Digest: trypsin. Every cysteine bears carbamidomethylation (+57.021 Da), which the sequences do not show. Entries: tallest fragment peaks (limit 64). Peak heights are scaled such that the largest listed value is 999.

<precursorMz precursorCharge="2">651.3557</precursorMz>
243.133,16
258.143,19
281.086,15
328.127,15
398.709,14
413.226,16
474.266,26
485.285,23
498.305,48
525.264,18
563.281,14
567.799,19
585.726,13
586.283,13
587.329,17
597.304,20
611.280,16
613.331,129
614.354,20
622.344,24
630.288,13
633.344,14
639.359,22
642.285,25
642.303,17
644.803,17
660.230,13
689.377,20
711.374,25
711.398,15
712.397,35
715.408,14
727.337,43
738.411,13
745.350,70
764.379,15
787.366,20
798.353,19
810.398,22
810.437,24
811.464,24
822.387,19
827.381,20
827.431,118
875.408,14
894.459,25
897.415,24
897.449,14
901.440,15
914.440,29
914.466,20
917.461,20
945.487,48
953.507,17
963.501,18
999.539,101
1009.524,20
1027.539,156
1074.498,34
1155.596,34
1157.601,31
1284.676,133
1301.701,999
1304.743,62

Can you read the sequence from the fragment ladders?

The neutral mass is 1300.697 Da for the 2+ precursor at m/z 651.3557.

In the b series, reading runs from the N-terminus and begins at a proton (1.007):
b ion 498.305: +497.298 = a gap (residues unknown)
b ion 613.331: +115.026 = D
b ion 712.397: +99.066 = V
b ion 827.431: +115.034 = D
b ion 914.466: +87.035 = S
b ion 1027.539: +113.073 = L/I
b ion 1155.596: +128.057 = Q
Going from the last b ion to the whole peptide (MH+ minus water): 128.10 = K

Together the steps give <gap 497.298>DVDSLQK, with each open stretch written as its mass. Any L could be I.

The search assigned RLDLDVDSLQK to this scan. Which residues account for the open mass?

The gap of 497.298 is RLDL, calculated 497.296.
Its calculated mass is 1300.699 Da, and the precursor gives 1300.697.

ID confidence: 0.99
Ions assigned: 258.143 y2-NH3, 498.305 b4, 613.331 b5, 689.377 y6, 712.397 b6, 810.398 b7-NH3, 827.431 b7, 897.415 b8-NH3, 914.466 b8, 1009.524 b9-H2O, 1027.539 b9, 1155.596 b10, 1301.701 precursor